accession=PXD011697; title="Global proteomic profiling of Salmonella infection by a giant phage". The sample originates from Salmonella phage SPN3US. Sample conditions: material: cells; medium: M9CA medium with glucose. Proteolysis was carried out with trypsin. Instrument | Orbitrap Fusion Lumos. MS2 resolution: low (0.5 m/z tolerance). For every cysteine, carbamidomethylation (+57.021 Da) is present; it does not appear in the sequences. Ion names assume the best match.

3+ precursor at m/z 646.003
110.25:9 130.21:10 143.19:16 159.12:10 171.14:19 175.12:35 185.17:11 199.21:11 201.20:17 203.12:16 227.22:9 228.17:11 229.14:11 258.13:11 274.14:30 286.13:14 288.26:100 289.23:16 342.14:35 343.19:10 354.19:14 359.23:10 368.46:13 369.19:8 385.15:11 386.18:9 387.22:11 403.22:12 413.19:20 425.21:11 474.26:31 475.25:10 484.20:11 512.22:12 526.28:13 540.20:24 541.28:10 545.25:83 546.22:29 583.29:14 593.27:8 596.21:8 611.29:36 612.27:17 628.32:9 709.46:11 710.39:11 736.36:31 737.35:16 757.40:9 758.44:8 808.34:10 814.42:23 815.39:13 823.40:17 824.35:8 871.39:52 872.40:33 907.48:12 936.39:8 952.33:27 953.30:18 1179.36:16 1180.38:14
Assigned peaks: y1 175.12, y2 288.26, y3 403.22, y4 474.26, y5 545.25, y7 757.40, y8 814.42, y9 871.39, b2 258.13, b6 540.20, b7 611.29, b10 952.33, y3-H2O 385.15, b7-H2O 593.27, a6 512.22, a7 583.29, imm(W) 159.12, y4 isotope 475.25, b6 isotope 541.28, y5 isotope 546.22, b7 isotope 612.27, y8 isotope 815.39, y9 isotope 872.40, b10 isotope 953.30
Proposed peptide: WAGPGAAPEDIGGIVAADLR
Probability correct: 0.99
Modified residues: none
Formula: C86H134N24O27
Calculated mass: 1934.9850 Da
Explained intensity: 54%
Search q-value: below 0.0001
Observed mass: 1934.987 Da
Residues the ladder does not order: W1-A2, G3-A6, P8-D10, I14-V15